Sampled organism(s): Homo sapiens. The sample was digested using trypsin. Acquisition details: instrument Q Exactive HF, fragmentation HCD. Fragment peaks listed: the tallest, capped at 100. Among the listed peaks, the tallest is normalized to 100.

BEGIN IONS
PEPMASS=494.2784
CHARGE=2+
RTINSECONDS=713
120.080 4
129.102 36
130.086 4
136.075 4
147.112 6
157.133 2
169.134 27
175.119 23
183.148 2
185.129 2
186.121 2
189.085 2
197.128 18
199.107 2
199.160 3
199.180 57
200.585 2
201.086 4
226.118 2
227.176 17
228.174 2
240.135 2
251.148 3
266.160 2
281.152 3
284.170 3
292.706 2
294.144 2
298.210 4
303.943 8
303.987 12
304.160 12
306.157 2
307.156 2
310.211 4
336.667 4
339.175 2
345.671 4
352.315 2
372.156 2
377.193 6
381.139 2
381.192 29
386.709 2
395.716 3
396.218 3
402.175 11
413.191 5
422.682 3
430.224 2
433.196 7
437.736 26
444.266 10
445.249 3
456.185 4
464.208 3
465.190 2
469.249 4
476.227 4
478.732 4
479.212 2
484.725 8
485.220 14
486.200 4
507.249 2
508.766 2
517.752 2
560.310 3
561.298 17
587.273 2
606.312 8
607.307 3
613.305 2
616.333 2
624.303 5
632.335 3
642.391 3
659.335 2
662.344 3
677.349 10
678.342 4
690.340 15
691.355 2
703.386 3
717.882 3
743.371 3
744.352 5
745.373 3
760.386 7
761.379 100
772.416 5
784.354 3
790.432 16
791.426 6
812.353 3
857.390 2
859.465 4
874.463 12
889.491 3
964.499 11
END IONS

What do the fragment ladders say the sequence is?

Converting the precursor at m/z 494.2784 (2+) to neutral mass gives 986.542 Da.

y-ion ladder, read starting at the C-terminus, from H2O plus a proton (19.018):
y1 175.119: +156.101 = R
y2 304.160: +129.041 = E
y3 433.196: +129.036 = E
y4 561.298: +128.102 = K
y5 690.340: +129.042 = E
y6 761.379: +71.039 = A
y7 874.463: +113.084 = L/I
From: last y ion; to: whole peptide (MH+); difference: 113.09 = L/I

From a start of one proton (1.007), the b ions read from the N-terminal end:
b2 227.176: +226.169 = a gap consistent with L/I + L/I
b3 298.210: +71.034 = A

Match = IIAEKEER, mass (calc.) = 986.540 Da. Caveat: nothing in these steps tells L from I.

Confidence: near certain
Peak labels: int(IA-CO) 157.133, y1 175.119, int(IA) 185.129, a2 199.180, int(AE) 201.086, b2 227.176, y4(2+) 281.152, b3 298.210, y2 304.160, y5-H2O(2+) 336.667, y5(2+) 345.671, y6(2+) 381.192, y3 433.196, y7(2+) 437.736, y4 561.298, y5 690.340, y6-H2O 743.371, y6-NH3 744.352, y6 761.379, y7 874.463